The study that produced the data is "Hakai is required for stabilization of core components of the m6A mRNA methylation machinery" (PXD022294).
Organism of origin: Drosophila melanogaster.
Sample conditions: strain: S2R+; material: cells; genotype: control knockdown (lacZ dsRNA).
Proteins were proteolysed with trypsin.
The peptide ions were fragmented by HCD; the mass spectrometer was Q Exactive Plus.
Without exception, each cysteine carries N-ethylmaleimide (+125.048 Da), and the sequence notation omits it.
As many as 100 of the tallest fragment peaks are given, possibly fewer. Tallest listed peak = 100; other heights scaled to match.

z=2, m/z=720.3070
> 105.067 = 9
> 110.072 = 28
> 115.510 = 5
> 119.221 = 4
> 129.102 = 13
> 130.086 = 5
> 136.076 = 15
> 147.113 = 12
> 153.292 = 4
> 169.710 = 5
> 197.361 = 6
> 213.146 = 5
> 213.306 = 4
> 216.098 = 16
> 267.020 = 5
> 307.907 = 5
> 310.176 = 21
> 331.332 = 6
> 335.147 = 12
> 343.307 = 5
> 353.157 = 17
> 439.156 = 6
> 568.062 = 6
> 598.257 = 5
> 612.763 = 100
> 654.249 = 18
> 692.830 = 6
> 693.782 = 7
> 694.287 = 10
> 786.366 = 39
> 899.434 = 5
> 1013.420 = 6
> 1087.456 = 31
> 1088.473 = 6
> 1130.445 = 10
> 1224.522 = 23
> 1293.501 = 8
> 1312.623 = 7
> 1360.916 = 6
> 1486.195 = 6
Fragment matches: imm(H) at 110.072, y1-H2O at 129.102, y1-NH3 at 130.086, imm(Y) at 136.076, y1 at 147.113, b2 at 216.098, y2 at 310.176, b3-H2O at 335.147, b3 at 353.157, int(HGED) at 439.156, y10++ at 612.763, b6 at 654.249, y6 at 786.366, y8-NH3 at 1013.420, y9 at 1087.456, b10 at 1130.445, y10 at 1224.522, b11 at 1293.501
Matches:
1. SQHGEDPESYYK 0.90
Modifications: none | Calculated monoisotopic mass: 1438.6001 Da | Error: -0.4 ppm | Share of listed intensity explained: 75% | Backbone bonds with an ion: 5 of 11 | Organism: Drosophila melanogaster | Stretches of unproven order: S1-Q2, G4-D6, P7-Y10